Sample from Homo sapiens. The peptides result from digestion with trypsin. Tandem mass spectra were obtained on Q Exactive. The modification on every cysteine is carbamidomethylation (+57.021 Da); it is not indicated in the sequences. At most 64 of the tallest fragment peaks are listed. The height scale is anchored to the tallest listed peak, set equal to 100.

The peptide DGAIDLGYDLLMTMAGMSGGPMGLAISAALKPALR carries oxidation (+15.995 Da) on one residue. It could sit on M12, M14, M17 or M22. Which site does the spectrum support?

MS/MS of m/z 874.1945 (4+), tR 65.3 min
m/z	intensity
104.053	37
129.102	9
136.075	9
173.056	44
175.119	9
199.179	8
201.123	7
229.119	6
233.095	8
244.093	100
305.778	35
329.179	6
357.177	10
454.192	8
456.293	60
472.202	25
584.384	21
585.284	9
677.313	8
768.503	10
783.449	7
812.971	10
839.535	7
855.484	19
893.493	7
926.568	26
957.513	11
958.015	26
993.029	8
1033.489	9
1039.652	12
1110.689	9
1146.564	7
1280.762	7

The site turns out to be M17: DGAIDLGYDLLMTMAGM[Oxidation]SGGPMGLAISAALKPALR. Checked against y(20)^2 at 957.513 and y(21)^2 at 993.029: M17 fits, no fit for M14. ion(s): y(20)^2 at 957.513 and y(21)^2 at 993.029 | fits: M17 | does not fit: M12. It is M17, and not M22, that fits y(16)^2 at 783.449 and y(18)^2 at 855.484.

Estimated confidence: very likely, 95%
Ion assignments: b(3) (244.09), y(4) (456.29), b(2) (173.06), M immonium (104.05), y(9) (926.57), b(5) (472.20), y(5) (584.38), y(18)^2 (855.48), y(10) (1039.65), y(20)^2 (957.51), b(4) (357.18), y(7) (768.50), Y immonium (136.08), y(1) (175.12), b(6) (585.28), y(11) (1110.69), b(10) (1033.49), y(21)^2 (993.03), b(5)-H2O (454.19), int. MT (233.10), b(11) (1146.56), y(16)^2 (783.45), int. IS (201.12), y(8) (839.54), a(4) (329.18)